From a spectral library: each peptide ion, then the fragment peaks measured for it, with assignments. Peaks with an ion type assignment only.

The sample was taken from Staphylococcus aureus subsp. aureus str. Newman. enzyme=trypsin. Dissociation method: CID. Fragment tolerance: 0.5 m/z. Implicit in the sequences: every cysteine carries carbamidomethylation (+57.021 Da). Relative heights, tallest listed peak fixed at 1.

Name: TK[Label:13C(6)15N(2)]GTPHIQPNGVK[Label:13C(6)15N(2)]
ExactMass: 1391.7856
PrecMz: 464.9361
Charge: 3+
mass|rel_int|assignment
238.2|0.06|b2
372.4|0.03|b7 2+
425.4|0.07|y4
431.4|0.10|y12 3+
499.5|0.26|y9 2+
522.4|0.15|y5
523.5|0.02|y5 13C
569.5|1.00|y11-H2O 2+
578.5|0.87|y11 2+
630.4|0.06|b6
631.6|0.02|b6 13C
650.5|0.06|y6
763.6|0.07|y7
Chance of being right: 99%